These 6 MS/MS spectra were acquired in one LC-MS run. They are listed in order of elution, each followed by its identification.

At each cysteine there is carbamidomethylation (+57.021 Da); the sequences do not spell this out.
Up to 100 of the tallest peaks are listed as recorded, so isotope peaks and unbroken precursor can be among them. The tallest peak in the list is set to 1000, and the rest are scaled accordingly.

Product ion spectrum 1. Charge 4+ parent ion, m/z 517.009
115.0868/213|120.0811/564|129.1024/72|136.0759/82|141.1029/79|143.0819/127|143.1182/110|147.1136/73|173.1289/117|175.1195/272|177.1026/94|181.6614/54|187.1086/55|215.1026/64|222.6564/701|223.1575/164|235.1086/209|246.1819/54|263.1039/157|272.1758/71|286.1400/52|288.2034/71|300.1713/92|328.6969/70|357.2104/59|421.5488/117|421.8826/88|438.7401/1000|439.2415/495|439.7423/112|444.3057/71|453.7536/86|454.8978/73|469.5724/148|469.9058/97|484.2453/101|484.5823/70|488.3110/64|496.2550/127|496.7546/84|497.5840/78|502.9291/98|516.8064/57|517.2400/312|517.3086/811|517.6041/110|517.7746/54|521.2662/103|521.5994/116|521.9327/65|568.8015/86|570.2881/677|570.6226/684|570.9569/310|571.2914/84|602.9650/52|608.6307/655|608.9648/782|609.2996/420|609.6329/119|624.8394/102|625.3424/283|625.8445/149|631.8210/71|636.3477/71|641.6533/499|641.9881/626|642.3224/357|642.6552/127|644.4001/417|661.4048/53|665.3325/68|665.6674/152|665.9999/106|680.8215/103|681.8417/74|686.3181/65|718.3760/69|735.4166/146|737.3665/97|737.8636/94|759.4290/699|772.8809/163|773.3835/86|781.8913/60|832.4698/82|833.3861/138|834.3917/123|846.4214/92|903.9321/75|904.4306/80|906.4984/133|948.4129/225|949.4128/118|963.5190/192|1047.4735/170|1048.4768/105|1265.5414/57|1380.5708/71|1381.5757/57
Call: AAVDFALDRDDYGPDLRR
Confidence: high
Taxon: Mycobacterium tuberculosis; Order taken from the database: L7-D8, R9-D10, P14-D15, L16-R17
Labelled peaks: 115.09 (a2+); 120.08 (imm F); 136.08 (imm Y); 143.08 (b2+); 175.12 (y1+); 187.11 (internal-VD-CO); 215.10 (internal-VD); 222.66 (y3++); 223.16 (y3++ isotope); 235.11 (internal-DF-CO); 263.10 (internal-DF); 286.14 (internal-AVD); 328.70 (y5++); 357.21 (y6++); 421.55 (y10+++); 421.88 (y10+++ isotope); 438.74 (y7++); 439.24 (y7++ isotope); 439.74 (y7++ 2nd isotope); 444.31 (y3+); 496.26 (y8++); 496.75 (y8++ isotope); 497.58 (y12+++); 521.27 (y13+++); 521.60 (y13+++ isotope); 521.93 (y13+++ 2nd isotope); 570.29 (y14+++); 570.62 (y14+++ isotope); 570.96 (y14+++ 2nd isotope); 571.29 (y14+++ 3rd isotope); 608.63 (y15+++); 608.96 (y15+++ isotope); 609.30 (y15+++ 2nd isotope); 609.63 (y15+++ 3rd isotope); 631.82 (y10++); 641.65 (y16+++); 641.99 (y16+++ isotope); 642.32 (y16+++ 2nd isotope); 642.66 (y16+++ 3rd isotope); 665.33 (y17+++); 665.67 (y17+++ isotope); 666.00 (y17+++ 2nd isotope); 680.82 (y11-NH3++); 737.37 (y12-NH3++); 737.86 (y12-NH3++ isotope); 772.88 (y13-NH3++); 773.38 (y13-NH3++ isotope); 846.42 (y14-NH3++); 903.93 (y15-NH3++); 904.43 (y15-NH3++ isotope)
Likely also present: AGFDGVELVK/2 at m/z 517.78, with 147.11 (y1+); 246.18 (y2+); 488.31 (y4+); 644.40 (y6+); 759.43 (y7+); 906.50 (y8+); 963.52 (y9+)

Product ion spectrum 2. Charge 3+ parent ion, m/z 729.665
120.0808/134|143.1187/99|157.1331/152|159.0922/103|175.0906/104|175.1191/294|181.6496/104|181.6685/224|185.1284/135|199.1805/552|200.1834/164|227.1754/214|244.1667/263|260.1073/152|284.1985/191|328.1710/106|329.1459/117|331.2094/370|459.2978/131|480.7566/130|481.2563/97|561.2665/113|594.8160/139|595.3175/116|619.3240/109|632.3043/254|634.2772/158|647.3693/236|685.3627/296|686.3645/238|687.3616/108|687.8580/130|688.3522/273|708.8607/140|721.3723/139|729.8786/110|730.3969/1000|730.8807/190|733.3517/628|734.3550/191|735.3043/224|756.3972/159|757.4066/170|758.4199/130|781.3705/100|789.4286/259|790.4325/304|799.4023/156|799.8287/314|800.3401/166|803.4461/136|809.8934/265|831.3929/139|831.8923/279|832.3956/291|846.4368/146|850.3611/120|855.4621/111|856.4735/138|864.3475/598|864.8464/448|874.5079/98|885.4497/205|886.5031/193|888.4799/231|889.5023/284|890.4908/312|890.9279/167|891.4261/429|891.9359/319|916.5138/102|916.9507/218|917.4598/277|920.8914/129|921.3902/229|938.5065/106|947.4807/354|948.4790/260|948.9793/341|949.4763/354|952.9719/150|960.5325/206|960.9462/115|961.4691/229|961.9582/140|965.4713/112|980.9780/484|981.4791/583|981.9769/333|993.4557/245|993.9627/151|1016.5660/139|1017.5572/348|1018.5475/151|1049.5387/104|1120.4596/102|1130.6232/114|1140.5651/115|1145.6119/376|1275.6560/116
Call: MAGM(+15.99)YNEWLDEGFARPGAR
Confidence: fairly high
Taxon: Mycobacterium tuberculosis; Order taken from the database: M1-G3, Y5-E7, L9-D10, E11-A18
Labelled peaks: 120.08 (imm F); 159.09 (imm W); 175.09 (a2+); 175.12 (y1+); 260.11 (b3+); 480.76 (y9++); 481.26 (y9++ isotope); 594.82 (y11++); 595.32 (y11++ isotope); 687.86 (y12++); 757.41 (y7-NH3+); 890.93 (y15++)

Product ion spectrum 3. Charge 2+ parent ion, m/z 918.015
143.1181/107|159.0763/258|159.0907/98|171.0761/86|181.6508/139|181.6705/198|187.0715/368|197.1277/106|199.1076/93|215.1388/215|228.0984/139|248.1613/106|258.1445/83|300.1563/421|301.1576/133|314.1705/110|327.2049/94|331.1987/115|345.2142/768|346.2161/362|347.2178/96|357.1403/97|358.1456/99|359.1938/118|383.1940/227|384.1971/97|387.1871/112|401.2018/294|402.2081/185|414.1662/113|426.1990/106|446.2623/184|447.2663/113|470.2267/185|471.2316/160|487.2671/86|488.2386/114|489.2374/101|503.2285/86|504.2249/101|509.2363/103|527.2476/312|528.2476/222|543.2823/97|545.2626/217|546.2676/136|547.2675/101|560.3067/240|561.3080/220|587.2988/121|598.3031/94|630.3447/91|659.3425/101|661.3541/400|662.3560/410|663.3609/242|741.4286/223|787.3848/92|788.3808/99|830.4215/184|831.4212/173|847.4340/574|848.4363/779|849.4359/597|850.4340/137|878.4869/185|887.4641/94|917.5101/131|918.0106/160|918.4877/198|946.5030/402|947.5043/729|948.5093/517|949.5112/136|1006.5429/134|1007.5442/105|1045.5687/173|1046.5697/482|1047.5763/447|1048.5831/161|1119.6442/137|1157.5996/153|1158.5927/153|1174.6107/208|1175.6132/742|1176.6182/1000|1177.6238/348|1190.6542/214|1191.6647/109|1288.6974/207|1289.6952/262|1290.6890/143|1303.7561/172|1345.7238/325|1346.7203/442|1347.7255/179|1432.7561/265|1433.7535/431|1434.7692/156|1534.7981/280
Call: EAFALLALQHPVAGELR
Confidence: fairly high
Taxon: Mycobacterium tuberculosis; Order taken from the database: E1-L5, P11-R17
Labelled peaks: 560.31 (y10++); 741.43 (y7+); 878.49 (y8+); 918.01 (precursor++); 1006.54 (y9+); 1007.54 (y9+ isotope); 1119.64 (y10+); 1174.61 (b11-NH3+); 1190.65 (y11+); 1191.66 (y11+ isotope); 1303.76 (y12+)

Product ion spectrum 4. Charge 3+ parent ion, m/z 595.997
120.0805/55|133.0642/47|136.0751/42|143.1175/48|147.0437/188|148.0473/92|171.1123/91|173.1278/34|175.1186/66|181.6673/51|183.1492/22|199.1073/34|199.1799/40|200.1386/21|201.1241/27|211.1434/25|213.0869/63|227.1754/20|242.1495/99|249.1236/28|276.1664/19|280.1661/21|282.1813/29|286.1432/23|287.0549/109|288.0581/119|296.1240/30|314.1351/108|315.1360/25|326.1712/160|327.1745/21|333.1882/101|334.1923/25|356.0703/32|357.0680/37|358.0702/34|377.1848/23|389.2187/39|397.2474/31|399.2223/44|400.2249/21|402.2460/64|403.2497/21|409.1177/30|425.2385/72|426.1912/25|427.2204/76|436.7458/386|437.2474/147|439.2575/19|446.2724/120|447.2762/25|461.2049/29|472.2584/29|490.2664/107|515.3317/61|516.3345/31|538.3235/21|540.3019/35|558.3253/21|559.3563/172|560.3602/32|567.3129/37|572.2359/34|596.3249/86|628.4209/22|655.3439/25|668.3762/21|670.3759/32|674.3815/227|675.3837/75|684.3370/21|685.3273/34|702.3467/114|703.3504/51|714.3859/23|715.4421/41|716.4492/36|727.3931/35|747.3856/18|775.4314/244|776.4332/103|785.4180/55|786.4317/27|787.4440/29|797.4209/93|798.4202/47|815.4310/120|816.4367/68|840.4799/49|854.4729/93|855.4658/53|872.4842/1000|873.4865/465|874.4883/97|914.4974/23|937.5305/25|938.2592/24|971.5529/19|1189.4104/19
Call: IQFTPDLVPTDIIGTR
Confidence: high
Taxon: Mycobacterium tuberculosis; Order taken from the database: I1-Q2, P5-D6
Labelled peaks: 120.08 (imm F); 143.12 (internal-IG-CO); 171.11 (internal-IG); 175.12 (y1+); 199.11 (internal-TP); 199.18 (internal-II-CO); 213.09 (internal-PD); 227.18 (internal-II); 242.15 (b2+); 249.12 (internal-FT); 276.17 (y2+); 296.12 (internal-TPD-H2O); 314.14 (internal-TPD); 315.14 (internal-TPD isotope); 326.17 (internal-PDL); 327.17 (internal-PDL isotope); 333.19 (y3+); 334.19 (y3+ isotope); 377.18 (internal-QFT); 389.22 (b3+); 399.22 (internal-DIIG); 400.22 (internal-DIIG isotope); 425.24 (internal-PDLV); 427.22 (internal-TPDL); 436.75 (y8++); 437.25 (y8++ isotope); 446.27 (y4+); 447.28 (y4+ isotope); 461.20 (internal-FTPD); 472.26 (b4-H2O+); 490.27 (b4+); 540.30 (internal-PTDII); 559.36 (y5+); 560.36 (y5+ isotope); 674.38 (y6+); 675.38 (y6+ isotope); 684.34 (b6-H2O+); 702.35 (b6+); 703.35 (b6+ isotope); 775.43 (y7+); 776.43 (y7+ isotope); 797.42 (b7-H2O+); 798.42 (b7-H2O+ isotope); 815.43 (b7+); 816.44 (b7+ isotope); 854.47 (y8-H2O+); 855.47 (y8-NH3+); 872.48 (y8+); 873.49 (y8+ isotope); 874.49 (y8+ 2nd isotope); 914.50 (b8+); 971.55 (y9+)

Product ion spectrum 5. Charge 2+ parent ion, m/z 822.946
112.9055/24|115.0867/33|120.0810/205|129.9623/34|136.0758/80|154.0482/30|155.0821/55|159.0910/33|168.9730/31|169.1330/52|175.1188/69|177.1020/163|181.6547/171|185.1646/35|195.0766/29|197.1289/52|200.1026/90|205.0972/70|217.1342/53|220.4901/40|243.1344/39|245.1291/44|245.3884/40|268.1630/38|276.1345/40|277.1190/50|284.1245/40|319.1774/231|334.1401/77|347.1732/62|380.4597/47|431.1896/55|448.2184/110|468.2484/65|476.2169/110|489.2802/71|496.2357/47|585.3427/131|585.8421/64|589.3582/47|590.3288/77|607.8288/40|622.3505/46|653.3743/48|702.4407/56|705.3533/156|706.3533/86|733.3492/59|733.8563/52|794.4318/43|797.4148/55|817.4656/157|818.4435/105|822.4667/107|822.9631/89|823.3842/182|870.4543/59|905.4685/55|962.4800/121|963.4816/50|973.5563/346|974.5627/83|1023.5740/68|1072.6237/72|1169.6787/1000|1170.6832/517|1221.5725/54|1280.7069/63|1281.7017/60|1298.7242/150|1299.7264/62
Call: AAGFEPVGVDLSELLK
Confidence: high
Taxon: Mycobacterium tuberculosis; Order taken from the database: A1-G3, G8-V9, S12-K16
Labelled peaks: 115.09 (a2+); 120.08 (imm F); 169.13 (internal-PV-CO); 177.10 (internal-GF-CO); 197.13 (internal-PV); 200.10 (b3+); 205.10 (internal-GF); 243.13 (internal-EL); 276.13 (internal-AGF); 277.12 (internal-FE); 319.18 (a4+); 334.14 (internal-GFE); 347.17 (b4+); 431.19 (internal-GFEP); 448.22 (a5+); 468.25 (internal-PVGVD); 476.22 (b5+); 585.34 (y11++); 585.84 (y11++ isotope); 589.36 (y5+); 702.44 (y6+); 817.47 (y7+); 973.56 (y9+); 974.56 (y9+ isotope); 1072.62 (y10+); 1169.68 (y11+); 1170.68 (y11+ isotope); 1280.71 (y12-H2O+); 1281.70 (y12-H2O+ isotope); 1298.72 (y12+); 1299.73 (y12+ isotope)
Likely also present: LGTLLTAMVTPFSGDGSLDTATAAR/3 at m/z 822.76, with 175.12 (y1+); 489.28 (y5+); 590.33 (y6+); 705.35 (y7+); 905.47 (y9+); 1221.57 (y13+)

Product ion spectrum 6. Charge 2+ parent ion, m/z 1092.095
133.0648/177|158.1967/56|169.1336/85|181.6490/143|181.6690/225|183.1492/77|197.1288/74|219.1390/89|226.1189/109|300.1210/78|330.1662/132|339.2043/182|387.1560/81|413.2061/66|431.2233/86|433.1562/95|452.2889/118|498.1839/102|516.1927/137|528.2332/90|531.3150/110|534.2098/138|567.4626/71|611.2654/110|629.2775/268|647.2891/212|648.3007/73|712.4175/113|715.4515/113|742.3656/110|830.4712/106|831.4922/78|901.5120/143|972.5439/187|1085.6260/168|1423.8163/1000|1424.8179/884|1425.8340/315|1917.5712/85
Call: TSESELLPQLLAADALAAELK
Confidence: fairly high
Taxon: Mycobacterium tuberculosis; Order taken from the database: T1-E5, P8-L10, A15-L16, A17-K21
Labelled peaks: 226.12 (internal-PQ); 300.12 (b3-H2O+); 330.17 (internal-SEL); 339.20 (internal-LPQ); 387.16 (b4-H2O+); 452.29 (internal-LLPQ); 516.19 (b5-H2O+); 531.32 (y5+); 534.21 (b5+); 629.28 (b6-H2O+); 647.29 (b6+); 712.42 (y14++); 715.45 (y7+); 742.37 (b7-H2O+); 830.47 (y8+); 901.51 (y9+); 972.54 (y10+); 1085.63 (y11+); 1423.82 (y14+); 1424.82 (y14+ isotope)

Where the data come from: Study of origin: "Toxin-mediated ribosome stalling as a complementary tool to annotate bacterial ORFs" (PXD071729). organism=Mycobacterium tuberculosis H37Rv. Proteins were digested with trypsin. Recorded on Orbitrap Eclipse.